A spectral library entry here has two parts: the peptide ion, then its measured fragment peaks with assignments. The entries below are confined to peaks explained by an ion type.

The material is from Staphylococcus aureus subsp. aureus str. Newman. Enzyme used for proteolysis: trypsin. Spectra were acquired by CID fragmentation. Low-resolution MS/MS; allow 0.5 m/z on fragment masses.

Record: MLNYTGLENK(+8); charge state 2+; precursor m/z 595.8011
217.11 246 a2
245.17 187 b2
269.26 42 y2
342.29 47 b3-NH3
359.24 109 b3
398.37 48 y3
494.34 143 a4 or y4-NH3
550.46 51 y5-H2O
568.45 383 y5
586.62 999 p-H2O 2+
623.35 85 b5
669.48 522 y6
776.48 80 b7-NH3
793.58 38 b7
832.54 378 y7
922.62 62 b8
928.63 65 y8-H2O
946.63 935 y8
1059.85 154 y9
Confidence: 99%

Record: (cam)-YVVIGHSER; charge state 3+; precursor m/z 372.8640
193.08 99 a1
264.75 28 y4 2+
292.16 298 a2
320.19 113 b2
349.66 114 y6 2+
390.20 87 y7-H2O 2+
399.26 999 y7 2+
407.25 24 b7 2+
419.33 20 b3
448.78 245 y8 2+
585.33 95 y5
589.39 191 b5
590.43 67 b5 M+1
Confidence: 85%